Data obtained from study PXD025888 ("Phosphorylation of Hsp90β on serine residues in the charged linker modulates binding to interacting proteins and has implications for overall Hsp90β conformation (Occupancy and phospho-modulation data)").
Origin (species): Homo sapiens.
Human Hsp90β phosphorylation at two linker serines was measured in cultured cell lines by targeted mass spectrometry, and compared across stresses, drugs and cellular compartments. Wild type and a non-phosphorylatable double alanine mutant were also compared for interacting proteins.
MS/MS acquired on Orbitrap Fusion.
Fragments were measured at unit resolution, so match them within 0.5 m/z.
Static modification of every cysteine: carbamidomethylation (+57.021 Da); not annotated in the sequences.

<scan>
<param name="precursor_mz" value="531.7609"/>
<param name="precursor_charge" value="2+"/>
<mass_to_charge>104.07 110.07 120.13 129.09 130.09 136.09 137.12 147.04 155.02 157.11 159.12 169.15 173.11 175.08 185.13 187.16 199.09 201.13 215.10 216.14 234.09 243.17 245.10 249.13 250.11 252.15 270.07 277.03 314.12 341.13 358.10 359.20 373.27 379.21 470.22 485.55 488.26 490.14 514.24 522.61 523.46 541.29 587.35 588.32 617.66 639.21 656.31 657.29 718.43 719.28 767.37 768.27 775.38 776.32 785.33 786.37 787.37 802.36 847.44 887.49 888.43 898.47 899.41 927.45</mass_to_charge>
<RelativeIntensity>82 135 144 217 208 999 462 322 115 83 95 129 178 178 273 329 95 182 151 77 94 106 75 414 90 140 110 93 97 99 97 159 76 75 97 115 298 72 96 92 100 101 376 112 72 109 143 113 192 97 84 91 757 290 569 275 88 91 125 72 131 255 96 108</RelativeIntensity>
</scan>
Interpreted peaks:
185.13 y1 +R[Label:13C(6)15N(4)]
359.20 y3 +SS
488.26 y4 +E
587.35 y5 +V
718.43 y6 +M
775.38 y7 +G
888.43 y8 +L
175.08 b2 +SS
470.22 y4-H2O
379.21 y7-H2O++
157.11 b2-H2O
270.07 b3-H2O
147.04 a2
104.07 immonium M
588.32 y5 13C
719.28 y6 13C
776.32 y7 13C
Interpretation: SSLGMVESSR[Label:13C(6)15N(4)] (99%)
Calculated mass: 1061.5051 Da
Share of listed intensity explained: 32%
Precursor neutral mass: 1061.507 Da
Order not fixed by the main ion series: none